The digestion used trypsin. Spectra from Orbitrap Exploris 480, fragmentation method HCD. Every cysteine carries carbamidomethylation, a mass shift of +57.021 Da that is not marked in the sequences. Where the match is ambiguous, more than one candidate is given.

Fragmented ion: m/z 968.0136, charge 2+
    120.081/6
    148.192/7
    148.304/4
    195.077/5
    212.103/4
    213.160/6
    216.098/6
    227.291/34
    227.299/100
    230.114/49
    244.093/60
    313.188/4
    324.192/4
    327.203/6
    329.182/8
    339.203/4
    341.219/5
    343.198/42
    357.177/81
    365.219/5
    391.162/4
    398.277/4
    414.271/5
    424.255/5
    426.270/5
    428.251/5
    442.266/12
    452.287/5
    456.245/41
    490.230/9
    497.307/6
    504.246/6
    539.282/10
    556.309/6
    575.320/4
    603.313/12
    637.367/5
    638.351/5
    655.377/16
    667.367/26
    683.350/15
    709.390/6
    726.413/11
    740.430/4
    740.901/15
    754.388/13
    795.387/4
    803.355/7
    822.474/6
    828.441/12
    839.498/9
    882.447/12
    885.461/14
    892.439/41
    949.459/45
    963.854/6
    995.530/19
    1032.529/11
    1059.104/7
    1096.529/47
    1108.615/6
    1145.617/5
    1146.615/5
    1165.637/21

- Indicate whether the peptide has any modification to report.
  The answer is yes: oxidation on M14.

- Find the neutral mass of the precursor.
  1934.013 Da, where the mass equals 2 times (m/z − 1.00728).

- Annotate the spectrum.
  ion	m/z
b2	230.114
y9	1096.529
y8	949.459
b3	343.198
y7	892.439
b6	655.377
y8-CH4SO	885.461
y7-CH4SO	828.441
b4	442.266
b7	726.413
y9-CH4SO	1032.529
b5-NH3	539.282
b8	839.498
b5	556.309
imm(F)	120.081
int. LVN	327.203
b7-NH3	709.390
b8-NH3	822.474
y10-CH4SO iso1	1146.615
y10-CH4SO	1145.617
a4	414.271
int. QLV	341.219
b6-H2O	637.367
y3	365.219
b6-NH3	638.351
int. LVNV	426.270
b4-H2O	424.255
b2-H2O	212.103
y6	795.387
int. VNV	313.188

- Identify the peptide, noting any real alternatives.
  TQLVNVAIFGPPWM(ox)AFK
Probability: 0.99